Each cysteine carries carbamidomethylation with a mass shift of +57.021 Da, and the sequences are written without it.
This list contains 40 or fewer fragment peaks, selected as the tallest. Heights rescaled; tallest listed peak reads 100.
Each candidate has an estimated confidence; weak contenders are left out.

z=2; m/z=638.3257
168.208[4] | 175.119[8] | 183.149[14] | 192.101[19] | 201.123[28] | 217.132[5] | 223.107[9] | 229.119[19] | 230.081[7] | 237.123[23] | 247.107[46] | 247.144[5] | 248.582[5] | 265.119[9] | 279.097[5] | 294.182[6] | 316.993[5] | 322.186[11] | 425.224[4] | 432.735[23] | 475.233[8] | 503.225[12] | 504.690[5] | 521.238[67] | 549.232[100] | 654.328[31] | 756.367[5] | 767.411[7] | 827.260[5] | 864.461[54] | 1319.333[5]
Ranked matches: {"YTFPLSAAMFK": "99%"}
Mods: none
Calculated mass: 1274.6369 Da
Share of listed intensity explained: 36%
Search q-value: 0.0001
Neutral mass: 1274.637 Da
Order not fixed by the main ion series: Y1-T2, S6-A8, F10-K11
Peaks accounted for: 294.182 is y2, 425.224 is y3, 654.328 is y6, 767.411 is y7, 864.461 is y8, 432.735 is y8^2, 265.119 is b2, 247.107 is b2-H2O, 237.123 is a2

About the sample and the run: The sample originates from Caenorhabditis elegans. Recorded for this sample: material: whole worm lysate, RNA bait pulldown; time: gravid adult; medium: NGM plates with E. coli HB101. Proteolysis was carried out with trypsin. Spectra were acquired on Q Exactive. The peak lists were processed by MaxQuant, which moves fragments of known charge to their 1+ m/z.